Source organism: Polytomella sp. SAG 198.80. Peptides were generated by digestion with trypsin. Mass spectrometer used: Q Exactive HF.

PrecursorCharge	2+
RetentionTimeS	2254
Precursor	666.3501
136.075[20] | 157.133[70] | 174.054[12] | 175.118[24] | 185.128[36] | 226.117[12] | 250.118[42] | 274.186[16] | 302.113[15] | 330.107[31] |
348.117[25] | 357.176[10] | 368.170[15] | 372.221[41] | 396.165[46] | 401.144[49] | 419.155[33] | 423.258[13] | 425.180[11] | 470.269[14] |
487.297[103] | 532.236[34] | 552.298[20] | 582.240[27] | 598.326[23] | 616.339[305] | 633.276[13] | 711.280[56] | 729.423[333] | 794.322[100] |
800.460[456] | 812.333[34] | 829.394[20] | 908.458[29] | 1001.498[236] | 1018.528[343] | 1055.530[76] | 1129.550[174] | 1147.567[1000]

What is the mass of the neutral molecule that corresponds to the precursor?
Computed: 1330.686 Da. Method: (m/z − 1.00728) × 2.

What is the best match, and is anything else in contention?
AIEW[+31.9898]AIENVVR - 90%

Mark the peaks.
175.118 y1, 274.186 y2, 487.297 y4, 616.339 y5, 729.423 y6, 800.460 y7, 1018.528 y8, 1147.567 y9, 185.128 b2, 532.236 b4, 470.269 y4-NH3, 598.326 y5-H2O, 1001.498 y8-NH3, 1129.550 y9-H2O, 157.133 a2, 330.107 internal EW[+31.9898]-H2O, 348.117 internal EW[+31.9898], 357.176 internal IEN, 401.144 internal EW[+31.9898]A-H2O, 419.155 internal EW[+31.9898]A

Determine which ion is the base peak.
mz=1147.567; ion=y9; description=the last 9 residues (EWAIENVVR), charge 1+

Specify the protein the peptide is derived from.
UspA domain-containing protein (PPAR00522_LOCUS14004, A0A7S0VC41, Polytomella parva), residues 18 to 28.